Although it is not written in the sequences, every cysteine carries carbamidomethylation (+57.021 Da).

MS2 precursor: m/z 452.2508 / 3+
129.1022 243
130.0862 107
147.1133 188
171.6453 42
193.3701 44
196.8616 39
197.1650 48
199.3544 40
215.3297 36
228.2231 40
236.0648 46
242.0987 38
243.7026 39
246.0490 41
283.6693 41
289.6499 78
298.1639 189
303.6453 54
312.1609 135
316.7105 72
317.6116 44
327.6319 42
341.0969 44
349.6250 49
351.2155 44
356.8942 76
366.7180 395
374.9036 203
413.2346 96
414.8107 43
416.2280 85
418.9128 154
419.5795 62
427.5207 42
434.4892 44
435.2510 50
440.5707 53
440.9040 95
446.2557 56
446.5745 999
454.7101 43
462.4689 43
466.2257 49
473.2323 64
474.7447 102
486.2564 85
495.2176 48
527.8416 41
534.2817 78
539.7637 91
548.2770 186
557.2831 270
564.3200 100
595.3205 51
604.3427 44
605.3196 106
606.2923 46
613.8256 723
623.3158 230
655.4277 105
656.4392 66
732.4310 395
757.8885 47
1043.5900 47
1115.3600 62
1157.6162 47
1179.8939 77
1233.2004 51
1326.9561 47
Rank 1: KLEDHPK[+100.0160]FLK, 99%
Elemental formula: C63H99N15O18 | Calculated monoisotopic mass: 1353.7293 Da | Share of listed intensity explained: 59% | Bond coverage: 7 of 9 | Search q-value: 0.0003 | Taxon: Saccharomyces cerevisiae | Observed mass: 1353.731 Da | Residues the ladder does not order: E3-D4, P6-K7
Interpreted peaks:
147.1133: y1 +K
732.4310: y5
366.7180: y5++
435.2510: y6++ +H
557.2831: y8++ +ED
613.8256: y9++ +L
486.2564: b4
623.3158: b5 +H
312.1609: b5++
474.7447: b7++ +PK[+100.0160]
548.2770: b8++ +F
129.1022: y1-H2O
130.0862: y1-NH3
606.2923: b5-NH3
303.6453: b5-NH3++
466.2257: b7-NH3++
539.7637: b8-NH3++
595.3205: a5
446.5745: prec-NH3+++
495.2176: int. LEDH

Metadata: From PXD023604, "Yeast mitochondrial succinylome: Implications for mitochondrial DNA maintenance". Sample source (organism): Saccharomyces cerevisiae. Sample details: material: mitochondria (mitoplasts); genotype: wild type; extract: anti-succinyllysine enrichment. Protein digestion was performed with trypsin. Mass spectrometer: LTQ Orbitrap Elite. Fragmentation method: HCD.